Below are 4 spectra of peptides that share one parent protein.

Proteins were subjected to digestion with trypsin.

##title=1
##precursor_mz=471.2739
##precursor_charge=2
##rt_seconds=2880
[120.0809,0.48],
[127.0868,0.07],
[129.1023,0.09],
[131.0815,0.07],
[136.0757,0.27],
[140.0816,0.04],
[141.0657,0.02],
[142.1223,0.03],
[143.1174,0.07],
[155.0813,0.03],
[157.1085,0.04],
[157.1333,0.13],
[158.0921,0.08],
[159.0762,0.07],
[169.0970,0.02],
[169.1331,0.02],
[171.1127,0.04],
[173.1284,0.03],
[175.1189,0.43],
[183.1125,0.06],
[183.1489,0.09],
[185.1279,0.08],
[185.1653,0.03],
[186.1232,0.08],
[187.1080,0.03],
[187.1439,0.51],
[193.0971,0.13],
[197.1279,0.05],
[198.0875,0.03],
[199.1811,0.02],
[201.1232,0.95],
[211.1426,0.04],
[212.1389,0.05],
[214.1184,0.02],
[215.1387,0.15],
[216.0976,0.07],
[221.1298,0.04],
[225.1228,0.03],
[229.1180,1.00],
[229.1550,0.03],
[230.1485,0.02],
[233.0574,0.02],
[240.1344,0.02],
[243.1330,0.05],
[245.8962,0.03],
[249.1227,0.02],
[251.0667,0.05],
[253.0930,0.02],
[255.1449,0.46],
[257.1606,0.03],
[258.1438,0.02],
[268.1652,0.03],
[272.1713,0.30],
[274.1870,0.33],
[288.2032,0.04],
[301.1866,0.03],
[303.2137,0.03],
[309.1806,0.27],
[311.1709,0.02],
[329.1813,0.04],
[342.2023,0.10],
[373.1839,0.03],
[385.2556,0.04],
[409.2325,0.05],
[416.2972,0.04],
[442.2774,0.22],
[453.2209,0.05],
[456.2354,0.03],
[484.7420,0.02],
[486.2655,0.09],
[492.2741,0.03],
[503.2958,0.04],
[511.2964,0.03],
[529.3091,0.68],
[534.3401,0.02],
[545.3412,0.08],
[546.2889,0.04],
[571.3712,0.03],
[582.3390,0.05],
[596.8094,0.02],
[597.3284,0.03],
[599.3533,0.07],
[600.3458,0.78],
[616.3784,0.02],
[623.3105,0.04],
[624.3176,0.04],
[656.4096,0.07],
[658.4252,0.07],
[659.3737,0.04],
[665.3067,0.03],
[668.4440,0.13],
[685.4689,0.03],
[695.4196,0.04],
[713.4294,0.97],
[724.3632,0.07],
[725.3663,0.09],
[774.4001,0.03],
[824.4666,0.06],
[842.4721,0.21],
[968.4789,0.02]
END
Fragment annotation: y1 +R 175.1189 | y2 +P 272.1713 | y3 +L 385.2556 | y4 +G 442.2774 | y5 +S 529.3091 | y6 +A 600.3458 | y7 +L 713.4294 | y8 +E 842.4721 | b2 +VE 229.1180 | b3 +L 342.2023 | y1-H2O 157.1085 | y1-NH3 158.0921 | y2-NH3 255.1449 | y5-H2O 511.2964 | y6-H2O 582.3390 | y7-H2O 695.4196 | y8-H2O 824.4666 | a2 201.1232 | int AS-CO 131.0815 | int AS-H2O 141.0657 | int GL-CO 143.1174 | int LA-CO 157.1333 | int AS 159.0762 | int GL 171.1127 | int LP-CO 183.1489 | int LA 185.1279 | int ASG-H2O 198.0875 | int LP 211.1426 | int EL-CO 215.1387 | int ASG 216.0976 | int EL-H2O 225.1228 | int SGL-H2O 240.1344 | int EL 243.1330 | int SGL 258.1438 | int GLP 268.1652 | int LASG 329.1813
Candidates, best first: {"VELASGLPR": "99%"}

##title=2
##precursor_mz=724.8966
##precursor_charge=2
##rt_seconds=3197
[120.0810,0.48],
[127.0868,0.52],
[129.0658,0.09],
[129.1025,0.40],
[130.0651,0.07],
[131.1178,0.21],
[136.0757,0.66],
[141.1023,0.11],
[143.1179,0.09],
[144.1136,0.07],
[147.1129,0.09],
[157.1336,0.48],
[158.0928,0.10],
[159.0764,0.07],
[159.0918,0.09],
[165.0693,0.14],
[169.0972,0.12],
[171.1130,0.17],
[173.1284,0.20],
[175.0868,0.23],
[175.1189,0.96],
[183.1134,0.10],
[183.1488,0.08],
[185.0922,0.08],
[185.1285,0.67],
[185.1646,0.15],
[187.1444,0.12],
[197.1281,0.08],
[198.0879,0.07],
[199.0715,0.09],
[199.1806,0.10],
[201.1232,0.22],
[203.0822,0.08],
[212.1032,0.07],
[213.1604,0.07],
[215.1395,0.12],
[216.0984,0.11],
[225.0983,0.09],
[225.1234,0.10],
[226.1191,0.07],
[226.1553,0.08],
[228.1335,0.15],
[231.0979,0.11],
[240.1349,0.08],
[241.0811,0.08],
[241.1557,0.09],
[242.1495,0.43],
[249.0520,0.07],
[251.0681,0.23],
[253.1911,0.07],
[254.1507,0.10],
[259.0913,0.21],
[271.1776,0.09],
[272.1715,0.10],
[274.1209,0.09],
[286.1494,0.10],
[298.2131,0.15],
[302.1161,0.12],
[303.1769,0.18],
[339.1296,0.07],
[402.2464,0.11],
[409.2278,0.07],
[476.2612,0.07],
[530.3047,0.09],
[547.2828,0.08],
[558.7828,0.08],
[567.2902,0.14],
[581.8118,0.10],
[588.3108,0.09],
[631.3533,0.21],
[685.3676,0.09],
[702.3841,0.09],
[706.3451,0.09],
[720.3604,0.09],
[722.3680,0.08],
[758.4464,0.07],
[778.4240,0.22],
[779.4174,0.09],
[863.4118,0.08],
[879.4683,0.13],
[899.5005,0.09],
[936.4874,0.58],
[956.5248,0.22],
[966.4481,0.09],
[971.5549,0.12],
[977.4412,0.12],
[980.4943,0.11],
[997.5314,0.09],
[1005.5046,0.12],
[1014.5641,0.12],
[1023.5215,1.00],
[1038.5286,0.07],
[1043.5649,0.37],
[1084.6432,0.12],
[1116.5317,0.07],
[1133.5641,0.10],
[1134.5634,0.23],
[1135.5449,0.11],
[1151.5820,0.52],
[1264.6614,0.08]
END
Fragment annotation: y1 +R 175.1189 | y2 +Q 303.1769 | y3 +V 402.2464 | y4 +Q 530.3047 | y5 +T 631.3533 | y6 +F 778.4240 | y7 +T 879.4683 | y8 +G 936.4874 | y9 +S 1023.5215 | y10 +Q 1151.5820 | y11 +I 1264.6614 | b2 +AL 185.1285 | b3 +I 298.2131 | y1-NH3 158.0928 | y2-NH3 286.1494 | y9-H2O 1005.5046 | y10-H2O 1133.5641 | y10-NH3 1134.5634 | y10-H2O 2+ 567.2902 | a2 157.1336 | F immonium 120.0810
Candidates, best first: {"ALIQSGTFTQVQR": "99%"}

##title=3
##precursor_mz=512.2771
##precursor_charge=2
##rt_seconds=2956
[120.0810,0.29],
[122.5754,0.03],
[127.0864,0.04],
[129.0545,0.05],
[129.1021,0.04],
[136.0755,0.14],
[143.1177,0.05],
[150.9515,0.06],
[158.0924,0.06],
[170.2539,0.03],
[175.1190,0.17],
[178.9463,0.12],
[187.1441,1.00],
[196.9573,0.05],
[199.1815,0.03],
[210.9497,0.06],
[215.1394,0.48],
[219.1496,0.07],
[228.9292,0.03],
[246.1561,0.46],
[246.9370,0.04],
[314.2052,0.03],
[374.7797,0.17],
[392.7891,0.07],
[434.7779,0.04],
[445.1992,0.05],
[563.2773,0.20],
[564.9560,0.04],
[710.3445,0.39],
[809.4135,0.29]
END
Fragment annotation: y1 +R 175.1190 | y2 +A 246.1561 | y5 +TTD 563.2773 | y6 +F 710.3445 | y7 +V 809.4135 | b2 +TL 215.1394 | b3 +V 314.2052 | y1-NH3 158.0924 | y4-NH3 445.1992 | a2 187.1441 | F immonium 120.0810
Candidates, best first: {"TLVFTTDAR": "98%"}

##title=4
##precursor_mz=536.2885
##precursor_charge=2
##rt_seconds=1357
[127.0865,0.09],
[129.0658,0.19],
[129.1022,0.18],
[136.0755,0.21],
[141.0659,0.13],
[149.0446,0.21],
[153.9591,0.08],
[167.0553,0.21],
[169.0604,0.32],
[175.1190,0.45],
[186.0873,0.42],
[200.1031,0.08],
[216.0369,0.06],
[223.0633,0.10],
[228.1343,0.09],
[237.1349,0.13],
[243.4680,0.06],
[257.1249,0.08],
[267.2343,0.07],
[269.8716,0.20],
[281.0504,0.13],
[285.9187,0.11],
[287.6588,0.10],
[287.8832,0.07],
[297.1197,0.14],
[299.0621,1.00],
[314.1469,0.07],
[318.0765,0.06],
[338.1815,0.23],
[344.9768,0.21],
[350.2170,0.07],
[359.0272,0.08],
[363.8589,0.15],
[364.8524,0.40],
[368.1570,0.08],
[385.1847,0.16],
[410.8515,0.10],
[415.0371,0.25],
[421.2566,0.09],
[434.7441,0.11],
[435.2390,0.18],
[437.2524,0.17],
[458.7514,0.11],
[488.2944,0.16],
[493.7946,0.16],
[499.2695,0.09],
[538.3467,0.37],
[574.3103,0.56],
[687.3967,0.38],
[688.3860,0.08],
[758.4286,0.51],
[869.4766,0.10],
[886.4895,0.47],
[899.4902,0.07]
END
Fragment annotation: y1 +R 175.1190 | y2 +Y 338.1815 | y3 +V 437.2524 | y4 +H 574.3103 | y4 2+ 287.6588 | y5 +I 687.3967 | y6 +A 758.4286 | y7 +Q 886.4895 | b2 +GQ 186.0873 | b3 +Q 314.1469 | b4 +A 385.1847 | y7-NH3 2+ 435.2390 | y8-NH3 2+ 499.2695 | b2-NH3 169.0604 | b3-NH3 297.1197 | b4-NH3 368.1570 | int QA 200.1031 | int HV 237.1349 | int QQ 257.1249 | int IHV 350.2170 | int AIHV 421.2566 | Y immonium 136.0755
Candidates, best first: {"GQQAIHVYR": "99%"}

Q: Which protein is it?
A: ubiquitinyl hydrolase 1 (PTSG_12872, F2UMB7, Salpingoeca rosetta).